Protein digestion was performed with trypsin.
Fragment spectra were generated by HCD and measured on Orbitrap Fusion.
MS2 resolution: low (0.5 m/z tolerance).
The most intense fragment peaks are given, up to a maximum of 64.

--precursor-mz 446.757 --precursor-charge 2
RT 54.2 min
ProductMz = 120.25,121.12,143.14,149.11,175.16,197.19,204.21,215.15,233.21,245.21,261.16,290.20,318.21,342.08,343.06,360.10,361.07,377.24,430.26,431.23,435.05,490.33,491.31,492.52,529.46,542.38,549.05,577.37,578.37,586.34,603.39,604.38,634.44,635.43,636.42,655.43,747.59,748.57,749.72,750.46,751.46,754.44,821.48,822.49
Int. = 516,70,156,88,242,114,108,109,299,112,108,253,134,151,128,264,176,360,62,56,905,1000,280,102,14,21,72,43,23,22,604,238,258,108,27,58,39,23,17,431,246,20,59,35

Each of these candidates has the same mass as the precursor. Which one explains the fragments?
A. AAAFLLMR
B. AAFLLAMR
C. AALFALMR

Answer B: AAFLLAMR. For the b and y ions, the match counts are 5 for A, 9 for B and 6 for C.

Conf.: 0.99
Peak annotations:
120.25 → F immonium
143.14 → b(2)
175.16 → y(1)
290.20 → b(3)
377.24 → y(3)
490.33 → y(4)
491.31 → y(4) M+1
586.34 → y(5)-NH3
603.39 → y(5)
604.38 → y(5) M+1
750.46 → y(6)
751.46 → y(6) M+1
821.48 → y(7)
822.49 → y(7) M+1